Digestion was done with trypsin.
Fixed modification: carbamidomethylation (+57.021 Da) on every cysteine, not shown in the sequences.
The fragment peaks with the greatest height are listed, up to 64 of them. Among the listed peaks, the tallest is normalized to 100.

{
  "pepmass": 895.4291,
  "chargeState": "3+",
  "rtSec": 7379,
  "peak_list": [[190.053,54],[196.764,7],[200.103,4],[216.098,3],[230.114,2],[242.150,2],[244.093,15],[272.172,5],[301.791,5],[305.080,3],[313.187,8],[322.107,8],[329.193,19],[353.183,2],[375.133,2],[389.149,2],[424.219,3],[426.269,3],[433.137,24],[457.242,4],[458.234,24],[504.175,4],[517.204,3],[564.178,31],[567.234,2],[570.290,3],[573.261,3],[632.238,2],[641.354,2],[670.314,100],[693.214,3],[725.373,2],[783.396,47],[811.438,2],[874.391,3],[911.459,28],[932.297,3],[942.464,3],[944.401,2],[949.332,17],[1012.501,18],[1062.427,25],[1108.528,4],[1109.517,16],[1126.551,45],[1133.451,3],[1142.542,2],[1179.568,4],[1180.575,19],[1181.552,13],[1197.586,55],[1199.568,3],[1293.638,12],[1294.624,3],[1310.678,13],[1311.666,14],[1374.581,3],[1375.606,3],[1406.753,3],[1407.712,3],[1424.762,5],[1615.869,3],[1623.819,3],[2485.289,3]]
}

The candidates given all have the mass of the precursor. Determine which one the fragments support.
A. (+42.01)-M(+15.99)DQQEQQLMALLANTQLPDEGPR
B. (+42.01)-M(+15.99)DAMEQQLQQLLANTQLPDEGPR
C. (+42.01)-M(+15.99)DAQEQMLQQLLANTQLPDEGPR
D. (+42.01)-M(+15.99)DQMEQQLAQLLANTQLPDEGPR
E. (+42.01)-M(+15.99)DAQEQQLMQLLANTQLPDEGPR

D: (+42.01)-M(+15.99)DQMEQQLAQLLANTQLPDEGPR. In terms of matched b and y ions, the counts are 15 for A, 15 for B, 16 for C, 20 for D and 16 for E.

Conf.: near certain, 99%
Annotated peaks:
670.314,y6
1197.586,y11
190.053,b1
783.396,y7
1126.551,y10
564.178,b4
911.459,y8
1062.427,b8
433.137,b3
458.234,y4
1180.575,y11-NH3
329.193,y3
1012.501,y9
949.332,b7
1109.517,y10-NH3
244.093,int DQ
1310.678,y12
1293.638,y12-NH3
313.187,int QLA
272.172,y2
1108.528,y10-H2O
1179.568,y11-H2O
457.242,int NTQL
200.103,int AQ
504.175,int DQME
1133.451,b9
1374.581,b11
693.214,b5
216.098,int NT
305.080,b2
517.204,int QMEQ
426.269,int LAQL
932.297,b7-NH3
573.261,y5
389.149,int QME
230.114,int TQ
242.150,int QL
375.133,int DQM